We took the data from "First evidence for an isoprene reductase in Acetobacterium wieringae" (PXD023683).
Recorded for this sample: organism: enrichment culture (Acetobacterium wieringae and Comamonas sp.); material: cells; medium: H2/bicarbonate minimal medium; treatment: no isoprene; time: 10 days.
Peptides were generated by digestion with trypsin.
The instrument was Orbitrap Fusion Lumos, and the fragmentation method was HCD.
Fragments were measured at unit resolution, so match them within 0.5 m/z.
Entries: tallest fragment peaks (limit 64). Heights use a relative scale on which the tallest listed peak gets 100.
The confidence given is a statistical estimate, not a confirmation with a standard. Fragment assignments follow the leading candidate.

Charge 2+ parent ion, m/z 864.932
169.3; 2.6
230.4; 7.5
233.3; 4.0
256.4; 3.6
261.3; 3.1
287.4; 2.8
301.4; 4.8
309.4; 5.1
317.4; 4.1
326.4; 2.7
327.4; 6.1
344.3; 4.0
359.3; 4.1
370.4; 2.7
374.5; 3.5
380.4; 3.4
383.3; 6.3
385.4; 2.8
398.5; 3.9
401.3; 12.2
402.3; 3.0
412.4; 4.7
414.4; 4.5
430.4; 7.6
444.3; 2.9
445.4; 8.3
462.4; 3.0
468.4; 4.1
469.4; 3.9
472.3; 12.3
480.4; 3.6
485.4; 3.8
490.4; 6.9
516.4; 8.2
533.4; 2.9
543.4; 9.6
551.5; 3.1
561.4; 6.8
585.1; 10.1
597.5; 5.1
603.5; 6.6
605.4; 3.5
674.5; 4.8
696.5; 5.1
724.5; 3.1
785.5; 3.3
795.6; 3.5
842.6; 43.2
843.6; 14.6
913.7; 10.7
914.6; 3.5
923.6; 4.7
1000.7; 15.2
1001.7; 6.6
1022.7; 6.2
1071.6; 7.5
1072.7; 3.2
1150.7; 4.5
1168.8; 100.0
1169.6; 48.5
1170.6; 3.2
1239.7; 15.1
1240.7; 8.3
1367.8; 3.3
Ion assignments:
y3: 317.4
y4: 374.5
y5: 445.4
y6: 516.4
y7: 603.5
y8: 674.5
y10: 842.6
y11: 913.7
y12: 1000.7
y13: 1071.6
y14: 1168.8
y14(2+): 585.1
y15: 1239.7
y17: 1367.8
b2: 261.3
b5: 490.4
b6: 561.4
y14-18: 1150.7
b3-18: 344.3
b4-18: 401.3
b5-18: 472.3
b6-18: 543.4
a2: 233.3
a5: 462.4
a6: 533.4
b4-18 isotope: 402.3
y10 isotope: 843.6
y11 isotope: 914.6
y12 isotope: 1001.7
y13 isotope: 1072.7
y14 isotope: 1169.6
y15 isotope: 1240.7
Proposed peptide: EMTGAAPASAPAASAAGAVK
Estimated confidence: 0.99
Mods: none; Molecular formula: C72H121N21O26S; Matched intensity: 75%; Bond coverage: 14 of 19; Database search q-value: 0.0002; Measured neutral mass: 1727.849 Da; Order not shown by the fragments: E1-M2, G4-A5, P11-A12, A18-K20